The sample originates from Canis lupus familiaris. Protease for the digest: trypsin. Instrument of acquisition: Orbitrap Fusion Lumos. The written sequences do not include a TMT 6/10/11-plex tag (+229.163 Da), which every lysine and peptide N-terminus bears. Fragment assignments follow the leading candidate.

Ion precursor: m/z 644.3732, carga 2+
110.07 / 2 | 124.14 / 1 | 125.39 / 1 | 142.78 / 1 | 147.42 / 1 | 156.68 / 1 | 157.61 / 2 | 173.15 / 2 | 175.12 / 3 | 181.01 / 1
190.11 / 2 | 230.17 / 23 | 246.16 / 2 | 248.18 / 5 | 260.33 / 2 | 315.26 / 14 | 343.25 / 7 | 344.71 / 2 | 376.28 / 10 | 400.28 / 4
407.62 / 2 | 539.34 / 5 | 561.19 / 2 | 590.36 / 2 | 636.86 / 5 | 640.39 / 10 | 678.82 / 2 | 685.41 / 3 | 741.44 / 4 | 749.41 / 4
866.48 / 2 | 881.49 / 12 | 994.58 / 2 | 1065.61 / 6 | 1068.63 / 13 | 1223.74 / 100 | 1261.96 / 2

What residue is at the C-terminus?
K = lysine.

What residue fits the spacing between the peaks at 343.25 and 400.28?
Gap of 57.03 observed, consistent with residue mass 57.02 for glycine (G).

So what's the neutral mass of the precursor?
1286.732 Da, from (m/z − 1.00728) × 2.

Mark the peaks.
376.28,y(1) +K
539.34,y(2) +Y
640.39,y(3) +T
741.44,y(4) +T
343.25,b(1) +I
400.28,b(2) +G
749.41,b(5) +M[Oxidation]TT
881.49,y(6)-CH4SO
685.41,b(5)-CH4SO
315.26,a(1)
230.17,intact tag

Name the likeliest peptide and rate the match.
IGM[Oxidation]TTYK
How sure: very high
Close rivals: nothing close

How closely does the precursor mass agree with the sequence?
The error is +0.7 ppm, given a calculated m/z of 644.3728.

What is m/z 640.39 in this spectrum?
The annotation at m/z 640.39 is y(3), which stands for the last 3 residues (TYK), charge 1+.